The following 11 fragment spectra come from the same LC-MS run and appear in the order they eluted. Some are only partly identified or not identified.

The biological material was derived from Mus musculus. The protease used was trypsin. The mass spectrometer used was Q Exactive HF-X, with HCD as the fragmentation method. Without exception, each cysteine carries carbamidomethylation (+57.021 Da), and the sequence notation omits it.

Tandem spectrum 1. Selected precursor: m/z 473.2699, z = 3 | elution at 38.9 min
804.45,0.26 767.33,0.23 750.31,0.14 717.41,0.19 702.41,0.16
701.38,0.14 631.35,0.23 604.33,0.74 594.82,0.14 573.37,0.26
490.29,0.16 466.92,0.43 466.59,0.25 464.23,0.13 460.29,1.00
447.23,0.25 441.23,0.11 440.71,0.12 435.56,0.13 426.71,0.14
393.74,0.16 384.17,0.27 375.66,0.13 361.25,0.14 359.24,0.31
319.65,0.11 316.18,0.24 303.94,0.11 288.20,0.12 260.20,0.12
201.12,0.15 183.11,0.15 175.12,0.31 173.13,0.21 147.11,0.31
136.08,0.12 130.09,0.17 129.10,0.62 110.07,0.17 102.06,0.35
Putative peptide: KKEVESLNETLK - 99%
Marked peaks: 102.06 is immonium E, 129.10 is b2 2+, 130.09 is y1-NH3, 147.11 is y1, 260.20 is y2, 361.25 is y3, 490.29 is y4, 604.33 is y5, 701.38 is b6, 717.41 is y6, 804.45 is y7

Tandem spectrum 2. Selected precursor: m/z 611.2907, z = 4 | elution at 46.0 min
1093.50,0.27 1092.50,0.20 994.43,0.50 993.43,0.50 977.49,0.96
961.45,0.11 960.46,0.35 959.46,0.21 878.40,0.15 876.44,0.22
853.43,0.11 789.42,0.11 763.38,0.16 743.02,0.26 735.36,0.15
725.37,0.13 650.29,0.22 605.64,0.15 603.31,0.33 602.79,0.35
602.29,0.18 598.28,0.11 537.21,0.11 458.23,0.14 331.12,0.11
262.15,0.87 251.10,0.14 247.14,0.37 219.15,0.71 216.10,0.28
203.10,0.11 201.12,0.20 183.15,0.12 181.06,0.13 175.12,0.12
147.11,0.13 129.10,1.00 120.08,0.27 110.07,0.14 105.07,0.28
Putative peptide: SQDLDDHQHELSALQNAHQQK - 90%
Marked peaks: 110.07 is immonium H, 129.10 is y1-H2O, 147.11 is y1, 216.10 is b2, 331.12 is b3, 725.37 is y6, 743.02 is y19 3+, 853.43 is y7, 876.44 is y15-NH3 2+
Another precursor seems to contribute: KVDDIICDSR, 2+, precursor 610.80. Ions: 175.12 is y1, 262.15 is y2, 458.23 is b4, 537.21 is y4, 650.29 is y5, 763.38 is y6, 878.40 is y7, 959.46 is b8, 993.43 is y8, 1092.50 is y9

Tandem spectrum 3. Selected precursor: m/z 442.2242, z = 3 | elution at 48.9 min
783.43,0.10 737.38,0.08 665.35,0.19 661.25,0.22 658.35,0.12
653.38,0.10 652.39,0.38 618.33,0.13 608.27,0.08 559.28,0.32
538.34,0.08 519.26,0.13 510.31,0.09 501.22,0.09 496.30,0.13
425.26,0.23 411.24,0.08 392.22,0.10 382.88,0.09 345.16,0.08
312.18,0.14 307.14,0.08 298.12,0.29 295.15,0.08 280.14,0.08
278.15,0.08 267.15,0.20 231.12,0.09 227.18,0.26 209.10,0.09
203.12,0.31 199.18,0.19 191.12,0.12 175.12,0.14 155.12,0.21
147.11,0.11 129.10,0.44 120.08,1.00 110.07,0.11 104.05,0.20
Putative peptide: KFGDAVVQSDMK - 90%
Marked peaks: 104.05 is immonium M, 120.08 is immonium F, 129.10 is y1-H2O, 147.11 is y1, 278.15 is y2, 519.26 is b5, 608.27 is y5, 618.33 is b6

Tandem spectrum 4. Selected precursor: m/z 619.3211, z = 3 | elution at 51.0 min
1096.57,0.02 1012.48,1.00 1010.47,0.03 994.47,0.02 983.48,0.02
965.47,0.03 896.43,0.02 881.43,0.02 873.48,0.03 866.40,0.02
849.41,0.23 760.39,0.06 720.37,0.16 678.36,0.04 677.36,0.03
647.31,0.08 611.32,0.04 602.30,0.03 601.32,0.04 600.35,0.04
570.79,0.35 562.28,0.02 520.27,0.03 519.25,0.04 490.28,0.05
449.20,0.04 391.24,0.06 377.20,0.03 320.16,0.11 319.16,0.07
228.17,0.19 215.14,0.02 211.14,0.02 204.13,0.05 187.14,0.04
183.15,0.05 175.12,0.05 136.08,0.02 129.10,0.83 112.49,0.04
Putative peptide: ITHQESTSVLLQQSER - 90%
Marked peaks: 175.12 is y1, 187.14 is a2, 215.14 is b2, 519.25 is y4, 647.31 is y5, 760.39 is y6, 866.40 is b8-H2O, 873.48 is y7, 965.47 is b9-H2O, 983.48 is b9, 1096.57 is b10

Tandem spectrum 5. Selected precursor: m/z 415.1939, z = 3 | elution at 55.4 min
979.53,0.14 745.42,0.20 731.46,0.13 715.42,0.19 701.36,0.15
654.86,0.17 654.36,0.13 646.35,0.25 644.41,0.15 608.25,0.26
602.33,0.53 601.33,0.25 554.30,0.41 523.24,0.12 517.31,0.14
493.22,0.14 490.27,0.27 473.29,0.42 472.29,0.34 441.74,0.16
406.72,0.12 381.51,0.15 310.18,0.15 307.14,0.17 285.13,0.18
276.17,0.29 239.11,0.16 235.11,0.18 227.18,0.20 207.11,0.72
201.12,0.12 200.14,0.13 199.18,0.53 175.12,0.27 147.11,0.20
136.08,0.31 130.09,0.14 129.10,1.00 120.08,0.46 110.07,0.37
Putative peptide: THFHIDWCK - 99%
Marked peaks: 110.07 is immonium H, 120.08 is immonium F, 129.10 is y1-H2O, 130.09 is y1-NH3, 147.11 is y1, 239.11 is b2, 307.14 is y2, 381.51 is y8 3+, 493.22 is y3, 523.24 is b4, 608.25 is y4

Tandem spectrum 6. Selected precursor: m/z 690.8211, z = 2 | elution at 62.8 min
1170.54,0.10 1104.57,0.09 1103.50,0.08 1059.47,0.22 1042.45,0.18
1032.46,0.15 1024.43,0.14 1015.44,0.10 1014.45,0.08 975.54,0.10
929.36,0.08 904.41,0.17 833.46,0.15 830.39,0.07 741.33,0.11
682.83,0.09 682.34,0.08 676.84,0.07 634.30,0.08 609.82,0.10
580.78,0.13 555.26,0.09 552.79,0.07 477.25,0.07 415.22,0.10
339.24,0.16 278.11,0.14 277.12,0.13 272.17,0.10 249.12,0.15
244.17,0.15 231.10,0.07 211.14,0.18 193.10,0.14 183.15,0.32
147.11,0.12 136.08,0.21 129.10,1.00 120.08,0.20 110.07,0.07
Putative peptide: GYKQYWCTFK - 90%
Marked peaks: 120.08 is immonium F, 129.10 is y1-H2O, 136.08 is immonium Y, 147.11 is y1, 193.10 is a2, 477.25 is b4, 555.26 is y4, 580.78 is y8 2+, 741.33 is y5, 904.41 is y6, 1014.45 is y7-H2O, 1015.44 is y7-NH3, 1032.46 is y7

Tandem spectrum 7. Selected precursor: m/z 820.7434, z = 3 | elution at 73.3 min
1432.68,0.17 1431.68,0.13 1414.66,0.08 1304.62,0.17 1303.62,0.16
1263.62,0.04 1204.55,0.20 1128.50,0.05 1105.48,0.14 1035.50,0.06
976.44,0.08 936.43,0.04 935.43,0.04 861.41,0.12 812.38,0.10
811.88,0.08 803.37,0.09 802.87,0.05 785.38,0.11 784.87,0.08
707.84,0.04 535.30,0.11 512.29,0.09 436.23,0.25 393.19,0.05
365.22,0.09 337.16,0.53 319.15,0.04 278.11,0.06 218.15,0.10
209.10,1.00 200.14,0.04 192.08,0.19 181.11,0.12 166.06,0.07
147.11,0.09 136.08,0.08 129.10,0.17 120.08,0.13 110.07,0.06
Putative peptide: unidentified
Seems to contain ions of: AHQVVEDGYEFFAK, 2+, precursor 820.39. Ions: 147.11 is y1, 209.10 is b2, 218.15 is y2, 337.16 is b3, 365.22 is y3, 436.23 is b4, 512.29 is y4, 535.30 is b5, 861.41 is y7, 976.44 is y8, 1105.48 is y9, 1128.50 is b10, 1204.55 is y10, 1303.62 is y11, 1431.68 is y12

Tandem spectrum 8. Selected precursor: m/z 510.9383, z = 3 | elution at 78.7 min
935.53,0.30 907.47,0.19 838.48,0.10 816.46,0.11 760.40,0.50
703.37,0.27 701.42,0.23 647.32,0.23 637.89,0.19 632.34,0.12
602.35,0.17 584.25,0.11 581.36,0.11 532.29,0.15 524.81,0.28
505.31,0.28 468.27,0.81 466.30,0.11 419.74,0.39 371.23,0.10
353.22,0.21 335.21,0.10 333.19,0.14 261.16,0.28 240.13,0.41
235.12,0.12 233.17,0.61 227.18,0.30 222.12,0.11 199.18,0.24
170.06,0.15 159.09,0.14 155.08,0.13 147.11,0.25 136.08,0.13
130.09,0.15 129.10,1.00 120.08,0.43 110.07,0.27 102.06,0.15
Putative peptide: QAEAMALLAEAERK - 90%
Marked peaks: 102.06 is immonium E, 129.10 is y1-H2O, 130.09 is y1-NH3, 147.11 is y1, 584.25 is b6-H2O, 632.34 is y5, 703.37 is y6, 816.46 is y7
Another precursor seems to contribute: IFIDAQWK, 2+, precursor 510.78. Ions: 261.16 is b2, 333.19 is y2, 532.29 is y4, 647.32 is y5, 760.40 is y6, 907.47 is y7

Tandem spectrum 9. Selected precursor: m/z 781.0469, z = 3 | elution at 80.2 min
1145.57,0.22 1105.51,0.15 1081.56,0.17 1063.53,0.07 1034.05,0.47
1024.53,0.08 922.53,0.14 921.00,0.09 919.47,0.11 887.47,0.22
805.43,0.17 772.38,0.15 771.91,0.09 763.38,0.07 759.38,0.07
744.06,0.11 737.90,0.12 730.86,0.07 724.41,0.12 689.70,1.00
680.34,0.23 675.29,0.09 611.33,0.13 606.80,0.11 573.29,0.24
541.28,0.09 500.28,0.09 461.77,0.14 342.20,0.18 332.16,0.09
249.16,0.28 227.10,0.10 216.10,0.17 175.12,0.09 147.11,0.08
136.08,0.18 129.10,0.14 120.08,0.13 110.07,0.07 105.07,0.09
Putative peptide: SQSSNDTFPTAMHIAAAVEVHK - 60%
Marked peaks: 110.07 is immonium H, 120.08 is immonium F, 129.10 is y1-H2O, 147.11 is y1, 216.10 is b2, 680.34 is y19 3+, 737.90 is y14 2+, 919.47 is y17 2+, 1063.53 is y20 2+

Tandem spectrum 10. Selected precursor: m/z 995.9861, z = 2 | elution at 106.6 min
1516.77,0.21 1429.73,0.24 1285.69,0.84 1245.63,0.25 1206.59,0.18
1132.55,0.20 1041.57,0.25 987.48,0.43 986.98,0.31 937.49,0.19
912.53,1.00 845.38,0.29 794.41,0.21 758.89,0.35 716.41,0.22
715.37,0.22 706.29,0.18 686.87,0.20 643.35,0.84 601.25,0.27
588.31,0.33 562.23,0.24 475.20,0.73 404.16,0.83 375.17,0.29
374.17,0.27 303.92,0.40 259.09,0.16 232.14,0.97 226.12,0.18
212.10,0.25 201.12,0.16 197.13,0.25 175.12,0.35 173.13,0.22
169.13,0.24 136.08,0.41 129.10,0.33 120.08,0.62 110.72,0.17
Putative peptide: EEVTGMVLQELTEEDLR - 90%
Marked peaks: 175.12 is y1, 259.09 is b2, 986.98 is precursor-H2O 2+, 987.48 is b9, 1132.55 is y9, 1245.63 is y10

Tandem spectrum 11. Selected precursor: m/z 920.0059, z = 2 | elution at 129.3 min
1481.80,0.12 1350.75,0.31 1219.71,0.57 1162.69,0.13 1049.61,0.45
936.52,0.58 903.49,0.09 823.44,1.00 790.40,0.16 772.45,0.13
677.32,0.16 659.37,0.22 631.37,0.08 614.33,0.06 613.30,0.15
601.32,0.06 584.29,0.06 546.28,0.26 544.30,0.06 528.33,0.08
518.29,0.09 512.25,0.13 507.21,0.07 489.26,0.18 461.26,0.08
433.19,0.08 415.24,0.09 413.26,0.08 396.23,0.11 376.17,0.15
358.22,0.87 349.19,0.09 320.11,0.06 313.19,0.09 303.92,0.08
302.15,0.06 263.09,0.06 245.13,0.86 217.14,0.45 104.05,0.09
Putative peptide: MLLMMGLLLPLTYAMK - 99%
Marked peaks: 104.05 is immonium M, 217.14 is a2, 245.13 is b2, 263.09 is int(MM), 302.15 is int(MGL), 320.11 is int(MMG), 349.19 is y3, 358.22 is b3, 376.17 is int(LMM), 415.24 is int(MGLL), 433.19 is int(LMMG), 461.26 is a4, 489.26 is b4, 512.25 is y4, 613.30 is y5, 677.32 is b6, 790.40 is b7, 823.44 is y7, 903.49 is b8, 936.52 is y8, 1049.61 is y9, 1162.69 is y10, 1219.71 is y11, 1350.75 is y12, 1481.80 is y13